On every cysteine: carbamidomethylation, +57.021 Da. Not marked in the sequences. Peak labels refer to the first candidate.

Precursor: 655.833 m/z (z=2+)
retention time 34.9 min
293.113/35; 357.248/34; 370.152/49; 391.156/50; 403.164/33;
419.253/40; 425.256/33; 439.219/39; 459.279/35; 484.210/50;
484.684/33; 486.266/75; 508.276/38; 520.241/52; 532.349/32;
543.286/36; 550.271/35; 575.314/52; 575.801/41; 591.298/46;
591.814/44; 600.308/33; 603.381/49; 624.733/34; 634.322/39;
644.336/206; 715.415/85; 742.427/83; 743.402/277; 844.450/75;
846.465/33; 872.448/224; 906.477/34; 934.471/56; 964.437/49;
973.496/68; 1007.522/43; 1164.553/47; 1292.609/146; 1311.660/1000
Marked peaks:
m/z 439.219: y3
m/z 486.266: b4
m/z 543.286: b5
m/z 644.336: b6
m/z 743.402: b7
m/z 844.450: a8
m/z 872.448: b8
m/z 1164.553: b10
Candidate sequences: {"SRLEGTVEYEK": 0.99}
Modified residues: none; Formula: C56H91N15O21; Calculated monoisotopic mass: 1309.6514 Da; Backbone bonds with an ion: 6 of 10; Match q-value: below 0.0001; Source protein: Glucosidase 2 subunit alpha (gls2, Q9US55); Residues: 109-119; Observed mass: 1309.651 Da

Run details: Species sampled: Schizosaccharomyces pombe 927. The study identifies translational activators (Cbp7, Cbp8) and partners controlling Cytb and Cox1 synthesis in fission yeast mitochondria. cMyc-tagged Cbp7, Mrh5 and Ppr4 were immunoprecipitated from mitochondrial extracts, with an untagged wild type as control, and co-purifying proteins were identified by LC-MS/MS. Experimental condition: material: mitochondria; extract: anti-cMyc immunoprecipitate. Proteins were cut into peptides with trypsin. Analysis was carried out on timsTOF Pro.